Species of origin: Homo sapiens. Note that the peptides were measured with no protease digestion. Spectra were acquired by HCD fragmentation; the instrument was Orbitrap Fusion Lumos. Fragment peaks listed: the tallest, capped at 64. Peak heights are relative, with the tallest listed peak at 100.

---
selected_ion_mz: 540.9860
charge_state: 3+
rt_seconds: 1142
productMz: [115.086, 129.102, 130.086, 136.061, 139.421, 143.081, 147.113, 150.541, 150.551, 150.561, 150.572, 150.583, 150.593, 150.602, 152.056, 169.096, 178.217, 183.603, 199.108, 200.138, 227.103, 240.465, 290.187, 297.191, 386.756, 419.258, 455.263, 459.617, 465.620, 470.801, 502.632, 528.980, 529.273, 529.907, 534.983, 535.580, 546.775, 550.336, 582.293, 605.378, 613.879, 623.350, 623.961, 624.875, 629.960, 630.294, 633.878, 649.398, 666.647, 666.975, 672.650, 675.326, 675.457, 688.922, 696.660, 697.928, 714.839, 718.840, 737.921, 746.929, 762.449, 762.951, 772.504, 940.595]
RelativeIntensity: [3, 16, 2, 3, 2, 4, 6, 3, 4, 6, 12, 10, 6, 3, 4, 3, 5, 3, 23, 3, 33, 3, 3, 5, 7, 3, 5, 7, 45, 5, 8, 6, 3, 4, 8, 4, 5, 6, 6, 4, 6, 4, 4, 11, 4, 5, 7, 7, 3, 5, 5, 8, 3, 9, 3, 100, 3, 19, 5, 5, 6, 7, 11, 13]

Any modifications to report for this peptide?
No modification to report.

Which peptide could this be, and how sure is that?
PEPAKSAPAPKKGSKK (confidence 99%)

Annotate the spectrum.
147.113 -> y1 | 419.258 -> y4 | 675.457 -> y6 | 772.504 -> y7 | 386.756 -> y7++ | 940.595 -> y9 | 470.801 -> y9++ | 613.879 -> y12++ | 649.398 -> y13++ | 697.928 -> y14++ | 465.620 -> y14+++ | 762.449 -> y15++ | 227.103 -> b2 | 737.921 -> b15++ | 129.102 -> y1-H2O | 130.086 -> y1-NH3 | 688.922 -> y14-H2O++ | 199.108 -> a2 | 534.983 -> prec-H2O+++ | 169.096 -> int. PA | 200.138 -> int. AK | 297.191 -> int. PAK | 455.263 -> int. PAKSA | 762.951 -> y15++ 13C